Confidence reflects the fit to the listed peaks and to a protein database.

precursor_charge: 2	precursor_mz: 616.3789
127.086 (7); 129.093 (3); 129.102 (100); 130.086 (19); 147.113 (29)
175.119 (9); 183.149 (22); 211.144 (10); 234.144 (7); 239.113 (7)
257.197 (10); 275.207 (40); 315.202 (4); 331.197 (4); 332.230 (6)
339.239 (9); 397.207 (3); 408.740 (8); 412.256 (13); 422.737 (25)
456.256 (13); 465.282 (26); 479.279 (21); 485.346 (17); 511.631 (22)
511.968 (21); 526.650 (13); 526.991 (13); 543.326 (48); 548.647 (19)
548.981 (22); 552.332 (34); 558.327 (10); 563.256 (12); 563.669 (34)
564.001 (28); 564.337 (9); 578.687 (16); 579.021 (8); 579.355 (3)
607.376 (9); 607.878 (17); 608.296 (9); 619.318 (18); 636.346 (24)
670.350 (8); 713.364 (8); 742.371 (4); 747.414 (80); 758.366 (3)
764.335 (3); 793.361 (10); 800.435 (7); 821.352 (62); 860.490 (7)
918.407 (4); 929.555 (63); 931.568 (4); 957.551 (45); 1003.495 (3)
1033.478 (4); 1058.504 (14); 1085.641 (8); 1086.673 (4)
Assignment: (cam)-RLEYKPIKK (tentative); RLE(cam)YKPIKK (doubtful)
Positional isomers that this scan does not fully resolve.
Observed mass: 1230.743 Da
Interpreted peaks (best match): 129.102 y1-H2O; 130.086 y1-NH3; 147.113 y1; 257.197 y2-H2O; 275.207 y2; 339.239 int KPI; 422.737 b6(2+); 456.256 b3; 479.279 b7(2+); 485.346 y4; 543.326 b8(2+); 607.376 precursor-H2O(2+); 619.318 b4; 747.414 b5; 929.555 a7; 957.551 b7; 1085.641 b8

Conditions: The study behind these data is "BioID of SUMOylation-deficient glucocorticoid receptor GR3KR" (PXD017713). Species sampled: Homo sapiens. The sample: strain: Flp-In 293 T-REx; material: cells; genotype: BirA*-GR3KR SUMOylation-deficient glucocorticoid receptor (K277,293,703R), tetracycline-inducible; treatment: vehicle (ethanol); time: 6 h; extract: Strep-Tactin biotin pull-down. Protease: trypsin. The fragmentation method was HCD, and the measurements were made on LTQ Orbitrap Elite.